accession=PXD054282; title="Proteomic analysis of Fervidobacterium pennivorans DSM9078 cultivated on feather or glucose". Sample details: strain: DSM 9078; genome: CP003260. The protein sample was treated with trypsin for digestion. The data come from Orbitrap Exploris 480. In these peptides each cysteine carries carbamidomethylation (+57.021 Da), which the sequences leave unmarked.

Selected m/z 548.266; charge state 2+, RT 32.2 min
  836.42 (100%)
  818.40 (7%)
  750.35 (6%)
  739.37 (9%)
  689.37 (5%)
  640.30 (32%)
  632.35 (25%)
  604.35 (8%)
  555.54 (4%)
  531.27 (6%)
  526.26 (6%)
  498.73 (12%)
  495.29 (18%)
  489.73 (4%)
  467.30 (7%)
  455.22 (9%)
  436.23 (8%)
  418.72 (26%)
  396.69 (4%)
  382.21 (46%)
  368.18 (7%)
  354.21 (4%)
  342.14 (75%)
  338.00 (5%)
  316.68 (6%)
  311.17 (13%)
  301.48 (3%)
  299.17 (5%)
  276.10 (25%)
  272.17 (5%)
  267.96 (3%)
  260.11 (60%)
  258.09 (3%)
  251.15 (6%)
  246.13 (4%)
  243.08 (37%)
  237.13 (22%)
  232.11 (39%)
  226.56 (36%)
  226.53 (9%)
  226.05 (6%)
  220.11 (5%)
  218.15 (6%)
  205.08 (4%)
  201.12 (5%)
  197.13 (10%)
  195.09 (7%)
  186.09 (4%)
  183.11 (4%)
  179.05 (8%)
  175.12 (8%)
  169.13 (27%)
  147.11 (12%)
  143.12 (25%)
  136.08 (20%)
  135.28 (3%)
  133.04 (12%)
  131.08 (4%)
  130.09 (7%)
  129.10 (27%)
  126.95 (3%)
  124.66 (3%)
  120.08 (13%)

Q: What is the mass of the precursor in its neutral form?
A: Taking the proton mass 1.00728 off the m/z and then multiplying by 2 gives 1094.517 Da.

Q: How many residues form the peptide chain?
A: Length: 10 residues.

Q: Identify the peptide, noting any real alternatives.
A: VCPVNAIHGE
Match confidence: high

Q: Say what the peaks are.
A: 836.42 -> y8; 342.14 -> y3; 260.11 -> b2; 382.21 -> internal PVNA; 232.11 -> a2; 640.30 -> y6; 169.13 -> internal PV-CO; 418.72 -> y8^2; 632.35 -> internal PVNAIH; 495.29 -> internal PVNAI; 311.17 -> internal PVN; 133.04 -> immonium C(cam); 498.73 -> y9^2; 197.13 -> internal PV; 455.22 -> y4; 739.37 -> y7; 436.23 -> internal NAIH; 818.40 -> y8-H2O; 195.09 -> internal HG; 526.26 -> y5; 251.15 -> internal IH; 299.17 -> internal NAI; 186.09 -> internal NA; 205.08 -> y2; 489.73 -> y9-H2O^2; 258.09 -> internal CP

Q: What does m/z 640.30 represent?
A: The peak at m/z 640.30 is y6: the last 6 residues (NAIHGE), charge 1+.

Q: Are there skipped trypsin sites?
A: No site was missed.

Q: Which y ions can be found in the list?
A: y2, y3, y4, y5, y6, y7, y8 and y9.